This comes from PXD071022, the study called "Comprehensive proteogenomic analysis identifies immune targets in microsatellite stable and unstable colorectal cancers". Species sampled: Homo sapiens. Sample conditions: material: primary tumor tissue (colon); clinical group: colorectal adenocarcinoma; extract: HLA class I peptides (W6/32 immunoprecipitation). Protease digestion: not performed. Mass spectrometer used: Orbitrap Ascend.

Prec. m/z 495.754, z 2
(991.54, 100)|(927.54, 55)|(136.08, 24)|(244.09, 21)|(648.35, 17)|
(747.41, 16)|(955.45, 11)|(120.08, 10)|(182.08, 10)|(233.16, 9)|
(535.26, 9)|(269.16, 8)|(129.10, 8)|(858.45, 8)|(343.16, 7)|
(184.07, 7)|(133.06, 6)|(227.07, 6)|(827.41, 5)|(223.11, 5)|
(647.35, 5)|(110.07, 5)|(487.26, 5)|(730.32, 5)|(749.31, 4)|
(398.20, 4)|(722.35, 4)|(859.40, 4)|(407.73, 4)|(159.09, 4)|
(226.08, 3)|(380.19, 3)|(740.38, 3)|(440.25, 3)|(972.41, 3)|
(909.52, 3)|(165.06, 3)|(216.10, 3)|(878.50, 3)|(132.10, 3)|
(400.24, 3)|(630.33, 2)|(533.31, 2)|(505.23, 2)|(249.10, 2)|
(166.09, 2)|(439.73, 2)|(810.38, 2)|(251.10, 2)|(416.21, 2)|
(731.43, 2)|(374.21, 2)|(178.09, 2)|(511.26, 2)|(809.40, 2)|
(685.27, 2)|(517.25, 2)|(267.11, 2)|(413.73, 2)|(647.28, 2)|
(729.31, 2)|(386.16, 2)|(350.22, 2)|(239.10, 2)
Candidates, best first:
1. DQVLHEHI | confident
Bonds covered: 6 of 7
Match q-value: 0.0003
Protein match: GTPase-activating protein and VPS9 domain-containing protein 1 (GAPVD1, Q14C86)
Organism: Homo sapiens
Identified fragments:
- Imm-H, 110.07
- y1, 132.10
- a2, 216.10
- b2-H2O, 226.08
- b2-NH3, 227.07
- b2, 244.09
- y2, 269.16
- b3, 343.16
- int VLH, 350.22
- y6++, 374.21
- y3-H2O, 380.19
- y3, 398.20
- y4-H2O, 517.25
- y4, 535.26
- y5-H2O, 630.33
- y5, 648.35
- b6, 722.35
- y6, 747.41
- y7-NH3, 858.45
- b7, 859.40